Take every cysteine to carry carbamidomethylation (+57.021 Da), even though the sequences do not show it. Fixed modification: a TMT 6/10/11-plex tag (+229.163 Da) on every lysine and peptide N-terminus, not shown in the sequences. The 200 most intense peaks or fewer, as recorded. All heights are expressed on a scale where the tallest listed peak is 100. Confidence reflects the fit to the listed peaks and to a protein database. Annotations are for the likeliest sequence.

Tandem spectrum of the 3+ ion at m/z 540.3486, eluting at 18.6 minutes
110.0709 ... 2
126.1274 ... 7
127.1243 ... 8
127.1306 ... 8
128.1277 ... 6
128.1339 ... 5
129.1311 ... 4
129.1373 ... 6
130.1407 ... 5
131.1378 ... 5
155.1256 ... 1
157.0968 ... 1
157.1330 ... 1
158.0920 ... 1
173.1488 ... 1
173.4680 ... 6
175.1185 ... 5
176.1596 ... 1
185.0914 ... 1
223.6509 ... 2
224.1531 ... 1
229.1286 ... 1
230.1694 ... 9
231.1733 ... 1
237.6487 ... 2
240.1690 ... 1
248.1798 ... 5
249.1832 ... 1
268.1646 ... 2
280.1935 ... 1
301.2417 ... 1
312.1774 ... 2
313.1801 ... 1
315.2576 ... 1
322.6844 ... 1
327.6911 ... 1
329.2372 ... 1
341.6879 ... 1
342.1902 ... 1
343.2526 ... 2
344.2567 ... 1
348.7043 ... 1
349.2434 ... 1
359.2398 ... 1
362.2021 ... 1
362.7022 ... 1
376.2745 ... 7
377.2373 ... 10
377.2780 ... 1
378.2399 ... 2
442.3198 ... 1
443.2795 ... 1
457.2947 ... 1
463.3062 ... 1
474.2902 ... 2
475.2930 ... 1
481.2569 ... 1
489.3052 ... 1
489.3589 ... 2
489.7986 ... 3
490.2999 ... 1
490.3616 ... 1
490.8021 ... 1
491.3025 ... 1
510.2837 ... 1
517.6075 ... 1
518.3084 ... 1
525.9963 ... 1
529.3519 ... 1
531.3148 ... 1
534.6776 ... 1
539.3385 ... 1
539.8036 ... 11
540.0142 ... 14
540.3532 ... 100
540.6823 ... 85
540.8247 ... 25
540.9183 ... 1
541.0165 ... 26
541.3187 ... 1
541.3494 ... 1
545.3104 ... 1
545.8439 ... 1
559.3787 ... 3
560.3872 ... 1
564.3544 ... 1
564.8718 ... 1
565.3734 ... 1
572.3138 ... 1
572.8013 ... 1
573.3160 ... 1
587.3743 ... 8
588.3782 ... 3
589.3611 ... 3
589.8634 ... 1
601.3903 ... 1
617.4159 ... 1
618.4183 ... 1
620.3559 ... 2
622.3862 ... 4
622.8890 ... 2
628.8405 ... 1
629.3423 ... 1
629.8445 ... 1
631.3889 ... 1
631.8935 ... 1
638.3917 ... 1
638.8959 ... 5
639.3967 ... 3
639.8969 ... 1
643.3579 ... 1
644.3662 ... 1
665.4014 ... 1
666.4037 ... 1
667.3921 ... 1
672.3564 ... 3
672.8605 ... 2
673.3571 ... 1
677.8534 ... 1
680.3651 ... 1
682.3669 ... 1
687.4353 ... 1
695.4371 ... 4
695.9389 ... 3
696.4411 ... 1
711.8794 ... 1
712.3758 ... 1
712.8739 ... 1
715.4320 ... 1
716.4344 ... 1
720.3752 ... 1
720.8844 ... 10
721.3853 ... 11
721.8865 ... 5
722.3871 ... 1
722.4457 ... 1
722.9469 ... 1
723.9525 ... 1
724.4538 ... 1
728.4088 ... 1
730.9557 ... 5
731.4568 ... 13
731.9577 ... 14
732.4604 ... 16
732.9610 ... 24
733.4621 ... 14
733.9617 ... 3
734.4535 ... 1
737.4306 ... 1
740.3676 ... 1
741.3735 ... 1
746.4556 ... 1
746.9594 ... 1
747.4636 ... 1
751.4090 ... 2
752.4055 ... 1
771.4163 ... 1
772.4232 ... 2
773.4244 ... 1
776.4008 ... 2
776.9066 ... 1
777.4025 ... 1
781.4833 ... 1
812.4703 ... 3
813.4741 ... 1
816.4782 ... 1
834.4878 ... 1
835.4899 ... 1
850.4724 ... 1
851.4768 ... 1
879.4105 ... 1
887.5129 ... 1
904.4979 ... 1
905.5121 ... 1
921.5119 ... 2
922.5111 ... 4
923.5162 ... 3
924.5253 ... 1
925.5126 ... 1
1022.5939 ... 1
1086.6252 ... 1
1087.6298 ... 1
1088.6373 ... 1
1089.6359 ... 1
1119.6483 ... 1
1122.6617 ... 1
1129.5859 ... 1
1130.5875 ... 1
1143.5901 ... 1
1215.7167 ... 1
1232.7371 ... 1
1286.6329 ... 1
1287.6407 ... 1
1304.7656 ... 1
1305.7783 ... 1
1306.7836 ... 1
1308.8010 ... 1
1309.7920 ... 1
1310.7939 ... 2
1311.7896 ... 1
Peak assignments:
y1: 376.2745
y4++: 489.3052
y5++: 545.8439
y6++: 589.3611
y7++: 638.8959
b1: 343.2526
b2: 442.3198
b3: 529.3519
b6++: 564.8718
b7++: 622.3862
a1: 315.2576
precursor-NH3+++: 534.6776
intact tag: 230.1694
reporter: 126.1274
reporter: 127.1243
reporter: 127.1306
reporter: 128.1277
reporter: 128.1339
reporter: 129.1311
reporter: 129.1373
reporter: 130.1407
reporter: 131.1378
intact tag iso1: 231.1733
b1 iso1: 344.2567
y1 iso1: 377.2780
b6++ iso1: 565.3734
y6++ iso1: 589.8634
b7++ iso1: 622.8890
y7++ iso1: 639.3967
y7++ iso2: 639.8969
Rank 1: IVSLKEDK, 90%
Mods: only the fixed ones | Elemental formula: C65[13C]12H134N13[15N]3O20 | Precursor mass error: -2.1 ppm | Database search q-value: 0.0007 | Precursor neutral mass: 1618.024 Da

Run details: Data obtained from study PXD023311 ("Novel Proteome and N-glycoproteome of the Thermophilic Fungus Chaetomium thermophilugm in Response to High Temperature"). The biological material was derived from Thermochaetoides thermophila. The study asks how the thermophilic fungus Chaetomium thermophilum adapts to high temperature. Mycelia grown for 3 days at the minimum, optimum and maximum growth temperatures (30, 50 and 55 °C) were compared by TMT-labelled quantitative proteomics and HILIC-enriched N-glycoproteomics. Sample conditions: strain: CGMCC 3.17990; material: mycelium; medium: CCM medium; time: 3 days growth; temperature: 30, 50 and 55 °C mixed in one TMT set; fraction: 11. The proteins had been digested by trypsin. Fragment spectra were generated by HCD and measured on Q Exactive Plus.